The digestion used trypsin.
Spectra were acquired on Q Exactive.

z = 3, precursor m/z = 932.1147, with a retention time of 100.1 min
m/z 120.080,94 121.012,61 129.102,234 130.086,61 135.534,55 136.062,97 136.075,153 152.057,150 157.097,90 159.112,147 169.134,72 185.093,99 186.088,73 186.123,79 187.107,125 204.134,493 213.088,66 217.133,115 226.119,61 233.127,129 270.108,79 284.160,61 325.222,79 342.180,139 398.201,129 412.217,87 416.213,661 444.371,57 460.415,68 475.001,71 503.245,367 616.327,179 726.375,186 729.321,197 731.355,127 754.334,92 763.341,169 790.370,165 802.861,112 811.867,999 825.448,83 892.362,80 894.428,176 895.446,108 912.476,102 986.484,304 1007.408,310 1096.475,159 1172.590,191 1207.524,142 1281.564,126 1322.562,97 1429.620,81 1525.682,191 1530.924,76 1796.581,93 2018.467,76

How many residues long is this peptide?
Length: 27 residues.

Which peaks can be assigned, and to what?
204.134,y2
416.213,y4
503.245,y5
616.327,y6
731.355,y7
894.428,y8
1096.475,y10
1281.564,y13
1525.682,y15
763.341,y15²⁺
811.867,y16²⁺
187.107,b2
284.160,b3
825.448,b8
912.476,b9
1172.590,b11
129.102,y1-H2O
130.086,y1-NH3
186.123,y2-H2O
398.201,y4-H2O
1207.524,y12-NH3
754.334,y15-H2O²⁺
802.861,y16-H2O²⁺
895.446,b9-NH3
159.112,a2
157.097,internal SP-CO
185.093,internal SP
186.088,internal NA
213.088,internal PD
270.108,internal PDG
325.222,internal PVK
342.180,internal PPF
120.080,immonium F
136.075,immonium Y

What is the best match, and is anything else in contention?
VSPVKNAESPYPPFGGASDYDLSPDGK - 0.99

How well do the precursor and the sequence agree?
Since the calculated m/z is 932.1117, the error works out to +3.2 ppm.

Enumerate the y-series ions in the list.
y2, y4, y5, y6, y7, y8, y10, y13, y15 and y16.

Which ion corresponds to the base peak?
m/z 811.867 is y16²⁺: the last 16 residues (PPFGGASDYDLSPDGK), charge 2+.

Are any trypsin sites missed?
1, C-terminal to K5.